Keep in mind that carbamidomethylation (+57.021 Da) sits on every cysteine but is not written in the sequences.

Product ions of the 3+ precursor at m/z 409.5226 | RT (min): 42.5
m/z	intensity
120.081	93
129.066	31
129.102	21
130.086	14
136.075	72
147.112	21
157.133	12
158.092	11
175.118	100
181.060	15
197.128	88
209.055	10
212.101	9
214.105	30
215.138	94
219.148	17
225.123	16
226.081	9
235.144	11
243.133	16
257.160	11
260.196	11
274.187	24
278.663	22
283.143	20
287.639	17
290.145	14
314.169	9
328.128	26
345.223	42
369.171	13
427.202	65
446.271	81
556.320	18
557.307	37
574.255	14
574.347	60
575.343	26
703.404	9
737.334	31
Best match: ENFVYFHDR
Posterior probability: 99%
Modified residues: none
Formula: C57H75N15O16
Precursor error: -4.6 ppm
Bonds covered: 5 of 8
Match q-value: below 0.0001
Neutral mass: 1225.546 Da
Order not shown by the fragments: E1-V4
Fragment ions:
120.08 → immonium F
136.08 → immonium Y
158.09 → y1-NH3
175.12 → y1
214.11 → y3++
226.08 → b2-H2O
287.64 → y4++
290.15 → y2
369.17 → y5++
427.20 → y3
737.33 → y5

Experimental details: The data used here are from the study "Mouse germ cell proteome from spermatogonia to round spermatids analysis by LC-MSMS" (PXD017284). Organism(s): Mus musculus. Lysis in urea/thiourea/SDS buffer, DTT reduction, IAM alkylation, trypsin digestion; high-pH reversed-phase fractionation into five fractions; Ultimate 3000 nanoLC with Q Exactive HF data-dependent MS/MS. Conditions of this sample: material: male germ cells; fraction: fraction 1. Digestion was done with trypsin. Fragment spectra were generated by HCD and measured on Q Exactive HF.